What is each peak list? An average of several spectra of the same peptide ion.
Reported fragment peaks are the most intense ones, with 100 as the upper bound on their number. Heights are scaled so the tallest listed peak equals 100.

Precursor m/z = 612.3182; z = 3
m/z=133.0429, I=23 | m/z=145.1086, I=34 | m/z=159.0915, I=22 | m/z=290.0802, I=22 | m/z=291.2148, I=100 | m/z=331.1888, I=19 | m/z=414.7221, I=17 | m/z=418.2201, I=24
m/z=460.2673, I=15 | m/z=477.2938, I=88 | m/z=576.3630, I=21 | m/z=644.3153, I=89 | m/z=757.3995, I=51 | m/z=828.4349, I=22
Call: [+144.1021]-WSPELAAAC[+57.0215]EVWK[+144.1021] (confidence 99%)
Modifications: an iTRAQ 4-plex tag on the N-terminus, carbamidomethylation on C9 and an iTRAQ 4-plex tag on K13 | Molecular formula: C79[13C]6H127N19[15N]2O22S | Protein match: Ribulose bisphosphate carboxylase large chain (rbcL, O03042) | Species: Arabidopsis thaliana
Ion assignments: 291.2148 = y1, 644.3153 = b4, 477.2938 = y2, 757.3995 = b5, 145.1086 = tag ion, 418.2201 = b2, 133.0429 = imm C(cam), 290.0802 = int. C[+57.0215]E, 828.4349 = b6, 159.0915 = imm W, 576.3630 = y3, 331.1888 = b1, 460.2673 = y2-NH3

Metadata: The sample material stems from Arabidopsis thaliana. Fragmentation used: HCD.